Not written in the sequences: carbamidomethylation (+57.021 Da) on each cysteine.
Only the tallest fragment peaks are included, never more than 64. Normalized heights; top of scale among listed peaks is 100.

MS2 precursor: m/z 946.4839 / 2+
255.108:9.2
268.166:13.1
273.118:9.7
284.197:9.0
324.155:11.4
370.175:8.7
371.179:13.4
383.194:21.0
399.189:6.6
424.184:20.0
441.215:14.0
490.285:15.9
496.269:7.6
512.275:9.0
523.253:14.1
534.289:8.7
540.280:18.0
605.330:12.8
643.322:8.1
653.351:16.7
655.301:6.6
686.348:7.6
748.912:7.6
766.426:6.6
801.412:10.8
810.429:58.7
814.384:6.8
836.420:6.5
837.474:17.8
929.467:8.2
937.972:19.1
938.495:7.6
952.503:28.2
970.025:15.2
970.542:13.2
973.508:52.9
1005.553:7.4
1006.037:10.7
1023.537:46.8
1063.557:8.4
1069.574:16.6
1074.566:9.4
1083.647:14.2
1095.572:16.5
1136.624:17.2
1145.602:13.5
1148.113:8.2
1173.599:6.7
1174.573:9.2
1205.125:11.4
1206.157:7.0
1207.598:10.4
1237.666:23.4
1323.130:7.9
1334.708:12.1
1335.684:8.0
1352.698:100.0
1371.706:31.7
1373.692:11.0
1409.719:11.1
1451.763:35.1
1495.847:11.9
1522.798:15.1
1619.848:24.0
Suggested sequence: GTNPAVDTLADALYTEIK
ID confidence: moderate, 65%
Alternative assignments: GTNPAVDTLADALYTELK, very low, 35%
Mass alone cannot separate the I and L versions.
Annotated peaks for the first candidate:
  490.285 y4
  653.351 y5
  766.426 y6
  837.474 y7
  952.503 y8
  1023.537 y9
  512.275 y9(2+)
  1136.624 y10
  1237.666 y11
  1352.698 y12
  1451.763 y13
  1522.798 y14
  1619.848 y15
  810.429 y15(2+)
  273.118 b3
  370.175 b4
  441.215 b5
  540.280 b6
  655.301 b7
  1334.708 y12-H2O
  1335.684 y12-NH3
  801.412 y15-H2O(2+)
  255.108 b3-H2O
  424.184 b5-NH3
  523.253 b6-NH3
  937.972 precursor-NH3(2+)
  268.166 internal PAV
  383.194 internal PAVD

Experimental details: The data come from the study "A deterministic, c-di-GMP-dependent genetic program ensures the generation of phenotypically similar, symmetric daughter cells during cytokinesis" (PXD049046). The sample derives from Myxococcus xanthus. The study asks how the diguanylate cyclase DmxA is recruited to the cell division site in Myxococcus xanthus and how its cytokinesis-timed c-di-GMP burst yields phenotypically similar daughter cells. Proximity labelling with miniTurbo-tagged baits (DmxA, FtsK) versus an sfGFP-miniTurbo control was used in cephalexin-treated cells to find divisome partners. Recorded for this sample: material: cells; treatment: biotin 100 µM and cephalexin 35 µg/ml; time: 4 h; medium: 1% CTT liquid medium; extract: streptavidin enrichment of biotinylated proteins, on-bead tryptic digest. The proteins had been digested by trypsin. Setup: Orbitrap Exploris 480, HCD.